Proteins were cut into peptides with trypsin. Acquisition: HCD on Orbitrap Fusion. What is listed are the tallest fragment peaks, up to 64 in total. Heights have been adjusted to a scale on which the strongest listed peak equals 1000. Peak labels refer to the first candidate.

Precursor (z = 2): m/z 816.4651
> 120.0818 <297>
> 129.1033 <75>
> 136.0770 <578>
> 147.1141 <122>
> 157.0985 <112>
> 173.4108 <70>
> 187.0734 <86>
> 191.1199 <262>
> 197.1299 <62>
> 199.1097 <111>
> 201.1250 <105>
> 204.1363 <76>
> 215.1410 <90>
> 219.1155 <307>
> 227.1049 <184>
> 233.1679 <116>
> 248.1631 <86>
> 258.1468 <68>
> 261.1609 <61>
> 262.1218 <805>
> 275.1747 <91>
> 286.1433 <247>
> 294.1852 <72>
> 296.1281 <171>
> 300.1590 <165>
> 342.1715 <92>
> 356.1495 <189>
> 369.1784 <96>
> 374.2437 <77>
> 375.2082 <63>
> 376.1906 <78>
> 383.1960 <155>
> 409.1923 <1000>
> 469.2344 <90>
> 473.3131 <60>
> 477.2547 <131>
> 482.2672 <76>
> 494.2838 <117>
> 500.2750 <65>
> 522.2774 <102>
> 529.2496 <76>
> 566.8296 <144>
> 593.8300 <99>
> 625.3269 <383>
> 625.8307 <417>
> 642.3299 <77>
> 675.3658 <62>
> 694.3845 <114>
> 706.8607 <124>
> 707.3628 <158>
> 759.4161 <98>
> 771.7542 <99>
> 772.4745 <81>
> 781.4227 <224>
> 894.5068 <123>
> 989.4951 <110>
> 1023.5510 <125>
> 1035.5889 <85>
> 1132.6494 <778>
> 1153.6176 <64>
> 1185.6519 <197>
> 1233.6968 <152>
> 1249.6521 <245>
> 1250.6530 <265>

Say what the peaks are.
120.08 Imm-F
129.10 a2
147.11 y1
157.10 b2
204.14 y2
258.15 a3
275.17 y3
286.14 b3
300.16 GEL internal
374.24 y4
473.31 y5
482.27 b5-H2O
500.28 b5
566.83 y11^2
1035.59 y10
1132.65 y11
1233.70 y12

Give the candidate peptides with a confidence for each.
* VGELTPFSNTIVVAGK: secure
Further peaks fit a co-eluting peptide: AFYPEEISSM(ox)VLTK, 2+, precursor 815.92. Ions: b2 219.12, y2 248.16, y6 694.38, y7 781.42, y8 894.51, y9 1023.55, y11 1249.65